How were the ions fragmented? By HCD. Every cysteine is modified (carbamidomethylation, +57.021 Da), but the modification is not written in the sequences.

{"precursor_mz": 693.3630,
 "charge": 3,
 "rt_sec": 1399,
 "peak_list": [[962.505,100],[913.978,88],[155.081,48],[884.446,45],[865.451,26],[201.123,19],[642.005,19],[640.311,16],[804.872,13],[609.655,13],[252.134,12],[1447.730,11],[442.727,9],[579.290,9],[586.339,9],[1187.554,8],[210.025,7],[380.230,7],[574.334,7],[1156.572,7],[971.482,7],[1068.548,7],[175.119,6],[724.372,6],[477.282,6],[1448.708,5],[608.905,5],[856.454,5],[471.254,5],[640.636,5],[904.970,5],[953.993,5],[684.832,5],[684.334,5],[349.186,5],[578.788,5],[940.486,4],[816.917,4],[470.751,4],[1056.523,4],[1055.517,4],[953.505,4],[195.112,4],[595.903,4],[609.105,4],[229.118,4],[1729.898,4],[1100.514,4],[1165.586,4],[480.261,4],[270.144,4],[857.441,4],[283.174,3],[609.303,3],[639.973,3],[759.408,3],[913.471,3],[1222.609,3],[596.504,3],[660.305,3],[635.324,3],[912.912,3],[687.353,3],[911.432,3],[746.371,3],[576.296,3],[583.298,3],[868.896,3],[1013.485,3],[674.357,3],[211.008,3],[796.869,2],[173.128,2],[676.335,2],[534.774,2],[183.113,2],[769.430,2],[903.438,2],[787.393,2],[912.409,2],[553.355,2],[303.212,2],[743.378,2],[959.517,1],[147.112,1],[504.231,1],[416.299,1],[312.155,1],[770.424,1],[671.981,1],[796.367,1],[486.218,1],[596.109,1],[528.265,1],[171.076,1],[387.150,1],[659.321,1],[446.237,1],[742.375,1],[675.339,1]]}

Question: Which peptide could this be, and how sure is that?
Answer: GPPPPGKPQGPPPQGDKSRSP - 99%

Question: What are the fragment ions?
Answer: b2 155.081, int(PP) 195.112, b3 252.134, int(PGK) 283.174, b4 349.186, int(PPGK) 380.230, b5 446.237, int(PPPGK) 477.282, y10++ 534.774, y5 574.334, y11++ 583.298, y18+++ 609.655, y19+++ 642.005, y20+++ 674.357, parent-H2O+++ 687.353, y14++ 724.372, y7 746.371, b17++ 816.917, b9 856.454, y17++ 865.451, y18-H2O++ 904.970, b10 913.471, y18++ 913.978, y19-H2O++ 953.505, y19-NH3++ 953.993, y19++ 962.505, y9 971.482, y10 1068.548, y11 1165.586, y12 1222.609, y14 1447.730, y17 1729.898